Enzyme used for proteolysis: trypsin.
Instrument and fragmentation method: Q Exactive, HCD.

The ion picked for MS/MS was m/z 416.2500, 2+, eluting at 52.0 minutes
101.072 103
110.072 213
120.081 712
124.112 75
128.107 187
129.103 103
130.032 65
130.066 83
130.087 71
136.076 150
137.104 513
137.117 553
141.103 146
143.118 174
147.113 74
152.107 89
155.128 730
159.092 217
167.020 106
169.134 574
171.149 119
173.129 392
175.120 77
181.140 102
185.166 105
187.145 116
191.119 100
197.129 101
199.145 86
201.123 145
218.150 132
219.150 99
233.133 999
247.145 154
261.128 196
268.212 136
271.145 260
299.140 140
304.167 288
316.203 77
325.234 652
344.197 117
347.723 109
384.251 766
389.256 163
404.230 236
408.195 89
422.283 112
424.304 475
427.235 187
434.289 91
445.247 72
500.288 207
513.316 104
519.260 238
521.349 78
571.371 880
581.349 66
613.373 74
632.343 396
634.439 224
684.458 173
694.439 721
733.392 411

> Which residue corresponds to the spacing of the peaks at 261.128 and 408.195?
The gap is 147.067, which matches phenylalanine (F), residue mass 147.068.

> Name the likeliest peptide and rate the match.
* M[Oxidation]IFVGIK[Label:13C(6)15N(2)] (99%)

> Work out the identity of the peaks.
120.081: immonium F; 137.117: y1-H2O; 155.128: y1; 197.129: b2-CH4SO; 233.133: a2; 261.128: b2; 268.212: y2; 304.167: FVG internal; 325.234: y3; 344.197: b3-CH4SO; 384.251: p-CH4SO++; 408.195: b3; 424.304: y4; 500.288: b5-CH4SO; 571.371: y5; 613.373: b6-CH4SO; 684.458: y6

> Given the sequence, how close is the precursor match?
The expected m/z is 416.2480, making the error +4.7 ppm.